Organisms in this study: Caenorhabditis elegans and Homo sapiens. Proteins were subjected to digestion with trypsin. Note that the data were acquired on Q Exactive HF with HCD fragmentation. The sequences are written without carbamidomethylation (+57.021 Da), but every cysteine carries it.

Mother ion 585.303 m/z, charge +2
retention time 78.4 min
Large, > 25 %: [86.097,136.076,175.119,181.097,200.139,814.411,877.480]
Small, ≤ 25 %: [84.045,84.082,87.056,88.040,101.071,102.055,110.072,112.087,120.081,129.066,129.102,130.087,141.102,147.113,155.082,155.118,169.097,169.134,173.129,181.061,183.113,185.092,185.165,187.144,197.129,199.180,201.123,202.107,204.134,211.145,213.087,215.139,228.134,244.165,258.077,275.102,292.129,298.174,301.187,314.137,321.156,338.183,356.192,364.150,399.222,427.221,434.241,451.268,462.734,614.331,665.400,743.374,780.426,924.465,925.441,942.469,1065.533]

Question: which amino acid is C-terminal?
R, that is, arginine.

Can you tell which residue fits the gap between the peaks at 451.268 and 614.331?
The residue mass of tyrosine (Y) is 163.063, which matches the gap of 163.063.

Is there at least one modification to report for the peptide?
No, nothing to report.

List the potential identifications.
NLQAEYLYR (99%)

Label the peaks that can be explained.
- immonium E-18, 84.045
- immonium L/I, 86.097
- a1, 87.056
- immonium Q, 101.071
- immonium E, 102.055
- immonium R-17, 112.087
- immonium Y, 136.076
- y1, 175.119
- a2, 200.139
- b2, 228.134
- y2-17, 321.156
- y2, 338.183
- b3, 356.192
- AEY internal, 364.150
- y3-17, 434.241
- y3, 451.268
- y7-18(2+), 462.734
- y4, 614.331
- y5, 743.374
- y6, 814.411
- y7-18, 924.465
- y7-17, 925.441
- y7, 942.469

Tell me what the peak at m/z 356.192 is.
Identity of m/z 356.192: b3 - the first 3 residues (NLQ), charge 1+.

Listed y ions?
y1, y2, y3, y4, y5, y6 and y7.

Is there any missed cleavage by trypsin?
None were missed.